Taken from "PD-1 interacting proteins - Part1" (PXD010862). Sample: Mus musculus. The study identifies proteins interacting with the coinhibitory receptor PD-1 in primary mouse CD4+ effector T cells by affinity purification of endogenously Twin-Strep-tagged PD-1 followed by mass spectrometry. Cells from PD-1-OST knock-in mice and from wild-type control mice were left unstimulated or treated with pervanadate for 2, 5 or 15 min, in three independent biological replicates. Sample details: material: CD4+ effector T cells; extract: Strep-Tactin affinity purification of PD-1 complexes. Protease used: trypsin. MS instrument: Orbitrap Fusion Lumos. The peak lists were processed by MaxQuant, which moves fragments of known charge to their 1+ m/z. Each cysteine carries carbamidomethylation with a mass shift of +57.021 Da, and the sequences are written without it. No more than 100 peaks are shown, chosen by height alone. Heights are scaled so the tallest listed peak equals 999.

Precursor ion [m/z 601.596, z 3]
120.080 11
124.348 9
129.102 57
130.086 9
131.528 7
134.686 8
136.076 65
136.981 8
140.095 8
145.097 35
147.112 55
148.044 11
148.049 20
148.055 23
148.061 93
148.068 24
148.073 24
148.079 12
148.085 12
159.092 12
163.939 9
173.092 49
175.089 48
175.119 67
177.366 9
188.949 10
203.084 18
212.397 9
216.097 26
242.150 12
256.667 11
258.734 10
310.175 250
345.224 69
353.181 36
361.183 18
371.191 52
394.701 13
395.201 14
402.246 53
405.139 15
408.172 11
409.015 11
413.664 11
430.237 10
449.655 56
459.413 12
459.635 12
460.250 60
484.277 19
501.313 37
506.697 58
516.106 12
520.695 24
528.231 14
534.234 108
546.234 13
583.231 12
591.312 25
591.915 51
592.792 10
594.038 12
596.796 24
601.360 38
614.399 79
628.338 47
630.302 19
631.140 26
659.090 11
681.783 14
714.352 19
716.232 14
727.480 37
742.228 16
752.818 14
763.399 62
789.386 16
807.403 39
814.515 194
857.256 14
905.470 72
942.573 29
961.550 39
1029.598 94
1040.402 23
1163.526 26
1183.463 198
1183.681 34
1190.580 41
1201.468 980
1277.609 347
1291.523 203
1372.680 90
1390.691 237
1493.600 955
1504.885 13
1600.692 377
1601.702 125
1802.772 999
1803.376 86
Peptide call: MAPYQGPDAAPGALDYK with a calcium ion in place of two protons (+37.947 Da) (unlocalised) - 35%
What each peak is:
m/z 129.102: y1-H2O+
m/z 130.086: y1-NH3+
m/z 136.076: imm Y
m/z 147.112: y1+
m/z 175.089: a2+
m/z 203.084: b2+
m/z 242.150: internal-GAL
m/z 310.175: y2+
m/z 408.172: y3-NH3+
m/z 534.234: y15+++
m/z 591.312: y5-H2O+
m/z 763.399: y7+
m/z 905.470: y9+
m/z 1493.600: b15+
m/z 1600.692: y15+
m/z 1601.702: y15+ isotope
m/z 1802.772: precursor+